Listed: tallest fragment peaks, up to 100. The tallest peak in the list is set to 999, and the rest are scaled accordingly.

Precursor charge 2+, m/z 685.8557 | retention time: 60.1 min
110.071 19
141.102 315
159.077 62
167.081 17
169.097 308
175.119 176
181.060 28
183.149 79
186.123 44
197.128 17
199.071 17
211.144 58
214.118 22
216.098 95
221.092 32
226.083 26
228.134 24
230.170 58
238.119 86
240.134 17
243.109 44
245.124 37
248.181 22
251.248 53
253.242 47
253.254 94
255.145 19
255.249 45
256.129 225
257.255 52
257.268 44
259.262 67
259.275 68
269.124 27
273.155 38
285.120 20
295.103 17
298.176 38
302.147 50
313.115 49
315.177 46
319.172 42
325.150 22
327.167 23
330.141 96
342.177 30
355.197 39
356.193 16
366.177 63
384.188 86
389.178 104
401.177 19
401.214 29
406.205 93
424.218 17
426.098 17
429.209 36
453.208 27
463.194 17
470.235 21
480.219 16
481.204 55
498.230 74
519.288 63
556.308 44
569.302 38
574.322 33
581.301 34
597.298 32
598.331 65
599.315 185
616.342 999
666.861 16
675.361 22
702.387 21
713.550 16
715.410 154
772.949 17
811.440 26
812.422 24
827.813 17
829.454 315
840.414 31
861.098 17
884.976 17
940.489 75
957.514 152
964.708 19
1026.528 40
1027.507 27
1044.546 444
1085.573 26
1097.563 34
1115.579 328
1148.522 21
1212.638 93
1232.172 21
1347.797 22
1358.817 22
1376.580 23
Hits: {"SAPASQNVPLSGSR": 0.99}
Modifications: none
Elemental formula: C56H95N19O21
Calculated monoisotopic mass: 1369.6950 Da
Mass error: +1.4 ppm
Share of listed intensity explained: 76%
Cleavages seen: 11 of 13
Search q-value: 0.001
Species: Mytilus galloprovincialis
Neutral mass: 1369.697 Da
Residues whose order the peaks leave open: S1-A2, G12-S13
Peak annotations: internal AP-CO 141.102, b2 159.077, internal AP 169.097, y1 175.119, internal PL-CO 183.149, internal NV-CO 186.123, internal VP 197.128, internal PL 211.144, internal NV 214.118, internal SQ 216.098, a3 228.134, b3-H2O 238.119, internal APA 240.134, internal QN 243.109, y2-NH3 245.124, b3 256.129, internal PLS 298.176, y3-NH3 302.147, y3 319.172, b4 327.167, internal SQN 330.141, internal QNV 342.177, internal PLSG 355.197, internal PASQ 384.188, y4-NH3 389.178, internal ASQN 401.177, y4 406.205, internal SQNV 429.209, internal PASQN 498.230, y5 519.288, internal PASQNV 597.298, y6-H2O 598.331, y6-NH3 599.315, y6 616.342, y7 715.410, y8-H2O 811.440, y8-NH3 812.422, y8 829.454, y9-NH3 940.489, y9 957.514, y10-H2O 1026.528, y10 1044.546, y11-H2O 1097.563, y11 1115.579, y12 1212.638

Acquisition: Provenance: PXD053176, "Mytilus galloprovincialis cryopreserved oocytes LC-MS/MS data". The sample originates from Mytilus galloprovincialis. Sample details: material: oocytes; multiplexed conditions: seawater control, DMSO 1.5 M, ethylene glycol 1.5 M, each cryoprotectant with flash freezing or monitored slow freezing; fraction: 1. Digestion of the proteins employed trypsin. These spectra were measured on LTQ Orbitrap Elite.